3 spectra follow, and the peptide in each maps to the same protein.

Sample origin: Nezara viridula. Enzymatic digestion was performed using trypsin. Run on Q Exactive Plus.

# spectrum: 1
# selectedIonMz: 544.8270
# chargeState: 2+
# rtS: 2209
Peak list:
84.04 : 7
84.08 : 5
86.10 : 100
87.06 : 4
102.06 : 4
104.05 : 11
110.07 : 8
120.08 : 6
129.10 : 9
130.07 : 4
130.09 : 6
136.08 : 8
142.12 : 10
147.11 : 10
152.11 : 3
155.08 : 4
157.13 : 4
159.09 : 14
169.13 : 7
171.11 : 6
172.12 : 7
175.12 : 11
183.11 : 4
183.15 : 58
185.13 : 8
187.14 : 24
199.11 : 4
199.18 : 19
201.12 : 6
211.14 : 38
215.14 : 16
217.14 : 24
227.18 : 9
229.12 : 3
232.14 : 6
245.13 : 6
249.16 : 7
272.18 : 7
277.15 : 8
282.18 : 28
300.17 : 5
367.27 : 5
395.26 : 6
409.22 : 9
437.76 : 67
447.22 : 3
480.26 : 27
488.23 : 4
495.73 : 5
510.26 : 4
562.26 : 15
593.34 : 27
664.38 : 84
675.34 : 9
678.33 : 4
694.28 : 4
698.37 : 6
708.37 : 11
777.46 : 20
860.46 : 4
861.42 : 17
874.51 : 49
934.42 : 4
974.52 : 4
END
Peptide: LTPLAIAYAR
Conf.: 0.99
What each peak is: {"y1": 175.12, "y3": 409.22, "y4": 480.26, "y5": 593.34, "y6": 664.38, "y7": 777.46, "y8": 874.51, "y8++": 437.76, "b2": 215.14, "a2": 187.14, "int LA-CO": 157.13, "int TP-CO": 171.11, "int PL-CO": 183.15, "int LA": 185.13, "int TP": 199.11, "int PL": 211.14, "int PLA": 282.18, "int PLAI": 395.26, "immonium L/I": 86.10, "immonium Y": 136.08}

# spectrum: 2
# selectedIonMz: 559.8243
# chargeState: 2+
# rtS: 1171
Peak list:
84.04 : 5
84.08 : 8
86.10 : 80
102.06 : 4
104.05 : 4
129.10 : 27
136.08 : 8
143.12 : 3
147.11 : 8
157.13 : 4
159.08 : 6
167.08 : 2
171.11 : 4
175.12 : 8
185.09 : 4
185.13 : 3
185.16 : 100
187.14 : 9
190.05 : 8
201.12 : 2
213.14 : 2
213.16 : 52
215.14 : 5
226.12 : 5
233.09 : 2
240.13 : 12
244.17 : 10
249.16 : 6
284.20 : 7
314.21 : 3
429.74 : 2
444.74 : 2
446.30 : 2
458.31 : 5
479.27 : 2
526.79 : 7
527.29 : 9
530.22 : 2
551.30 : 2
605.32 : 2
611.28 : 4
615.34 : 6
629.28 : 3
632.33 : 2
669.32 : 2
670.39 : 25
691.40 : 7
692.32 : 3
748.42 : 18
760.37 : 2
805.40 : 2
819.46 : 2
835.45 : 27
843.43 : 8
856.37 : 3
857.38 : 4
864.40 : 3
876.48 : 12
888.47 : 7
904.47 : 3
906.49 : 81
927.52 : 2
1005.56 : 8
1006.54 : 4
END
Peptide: IVASGGTSSVLK
Conf.: 0.99
What each peak is: {"y1": 147.11, "y4": 446.30, "y7": 691.40, "y8": 748.42, "y9": 835.45, "y10": 906.49, "y11": 1005.56, "b2": 213.16, "b3": 284.20, "y1-H2O": 129.10, "y10-H2O": 888.47, "y10-H2O++": 444.74, "a2": 185.16, "int VA-CO": 143.12, "int AS": 159.08, "int VA": 171.11, "immonium K-NH3": 84.08, "immonium L/I": 86.10}

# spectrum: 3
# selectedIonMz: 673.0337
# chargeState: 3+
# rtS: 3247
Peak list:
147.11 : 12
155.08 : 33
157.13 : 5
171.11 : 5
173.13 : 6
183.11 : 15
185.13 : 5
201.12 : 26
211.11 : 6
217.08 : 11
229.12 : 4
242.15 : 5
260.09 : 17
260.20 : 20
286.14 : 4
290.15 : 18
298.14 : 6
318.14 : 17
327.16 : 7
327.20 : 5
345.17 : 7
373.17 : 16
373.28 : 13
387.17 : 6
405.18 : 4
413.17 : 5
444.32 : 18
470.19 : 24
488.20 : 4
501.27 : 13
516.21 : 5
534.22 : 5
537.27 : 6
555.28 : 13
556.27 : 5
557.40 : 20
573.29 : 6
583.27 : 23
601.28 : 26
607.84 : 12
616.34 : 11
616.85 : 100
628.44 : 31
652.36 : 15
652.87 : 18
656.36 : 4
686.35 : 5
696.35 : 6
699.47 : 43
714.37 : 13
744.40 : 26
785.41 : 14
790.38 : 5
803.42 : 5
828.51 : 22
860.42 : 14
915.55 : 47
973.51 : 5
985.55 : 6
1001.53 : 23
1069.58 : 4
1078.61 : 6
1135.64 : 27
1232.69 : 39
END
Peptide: EVSDGIIAPGYSEAALALLK
Conf.: 0.99
What each peak is: {"y1": 147.11, "y2": 260.20, "y3": 373.28, "y4": 444.32, "y5": 557.40, "y6": 628.44, "y7": 699.47, "y8": 828.51, "y9": 915.55, "y10": 1078.61, "y11": 1135.64, "y12": 1232.69, "y12++": 616.85, "y13++": 652.36, "b2": 229.12, "b5": 488.20, "b6": 601.28, "b7": 714.37, "b8": 785.41, "y12-H2O++": 607.84, "b2-H2O": 211.11, "b3-H2O": 298.14, "b4-H2O": 413.17, "b5-H2O": 470.19, "b6-H2O": 583.27, "b7-H2O": 696.35, "a2": 201.12, "a6": 573.29, "int PG": 155.08, "int IA-CO": 157.13, "int GI": 171.11, "int IA": 185.13, "int SE": 217.08, "int SDG": 260.09, "int DGI": 286.14, "int PGY": 318.14, "int AALA": 327.20, "int SDGI": 373.17, "int PGYS": 405.18, "int PGYSE": 534.22, "y13++ M+1": 652.87}

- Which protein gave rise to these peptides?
  Bifunctional purine biosynthesis protein ATIC (NEZAVI_LOCUS11841, A0A9P0MQ80).

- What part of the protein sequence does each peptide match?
  IVASGGTSSVLK (35-46), LTPLAIAYAR (300-309), EVSDGIIAPGYSEAALALLK (340-359).

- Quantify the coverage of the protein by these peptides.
  42 of 596 amino acid residues (7%).